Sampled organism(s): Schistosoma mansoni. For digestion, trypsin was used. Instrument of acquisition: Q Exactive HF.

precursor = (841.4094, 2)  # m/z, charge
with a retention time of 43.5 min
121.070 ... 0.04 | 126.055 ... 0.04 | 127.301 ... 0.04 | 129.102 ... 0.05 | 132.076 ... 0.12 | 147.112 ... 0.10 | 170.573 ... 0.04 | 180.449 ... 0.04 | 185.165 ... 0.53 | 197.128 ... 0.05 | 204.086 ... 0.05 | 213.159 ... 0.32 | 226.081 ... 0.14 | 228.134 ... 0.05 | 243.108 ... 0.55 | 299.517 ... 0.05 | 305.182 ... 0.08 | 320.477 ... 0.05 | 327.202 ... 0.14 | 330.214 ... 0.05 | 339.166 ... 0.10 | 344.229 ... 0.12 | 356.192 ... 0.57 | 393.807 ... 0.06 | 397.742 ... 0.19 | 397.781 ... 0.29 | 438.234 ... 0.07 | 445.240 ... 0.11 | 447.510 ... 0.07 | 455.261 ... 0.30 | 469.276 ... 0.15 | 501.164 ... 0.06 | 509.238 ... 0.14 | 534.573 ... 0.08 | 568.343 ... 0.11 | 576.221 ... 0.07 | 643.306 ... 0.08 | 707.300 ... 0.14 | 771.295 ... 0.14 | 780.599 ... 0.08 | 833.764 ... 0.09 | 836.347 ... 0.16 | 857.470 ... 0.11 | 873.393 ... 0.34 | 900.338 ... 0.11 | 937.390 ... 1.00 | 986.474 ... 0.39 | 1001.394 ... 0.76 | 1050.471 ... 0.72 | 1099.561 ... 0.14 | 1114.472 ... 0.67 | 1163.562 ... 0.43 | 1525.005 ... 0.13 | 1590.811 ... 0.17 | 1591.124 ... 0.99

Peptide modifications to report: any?
Yes. Mods: oxidation on M9 and oxidation on M12.

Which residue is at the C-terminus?
Lysine (K)

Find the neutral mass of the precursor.
In daltons, 1680.804, from (m/z − 1.00728) × 2.

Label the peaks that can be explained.
147.112: y1 +K
305.182: y3 +SA
509.238: y5 +GM[+15.9949]
771.295: y7 +M[+15.9949]D
900.338: y8 +E
1001.394: y9 +T
1114.472: y10 +L
213.159: b2 +VI
327.202: b3 +N
455.261: b4 +Q
568.343: b5 +L
129.102: y1-H2O
445.240: y5-CH4SO
707.300: y7-CH4SO
836.347: y8-CH4SO
937.390: y9-CH4SO
1050.471: y10-CH4SO
1163.562: y11-CH4SO
438.234: b4-NH3
185.165: a2
356.192: int INQ
469.276: int INQL

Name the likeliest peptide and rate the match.
1. VINQLLTEM[+15.9949]DGM[+15.9949]SAK [99%]

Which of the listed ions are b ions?
b2, b3, b4 and b5.

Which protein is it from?
vesicle-fusing ATPase (G4M0P7), residues 597 to 611.

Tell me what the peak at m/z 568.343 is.
m/z 568.343 = b5; the first 5 residues (VINQL), charge 1+.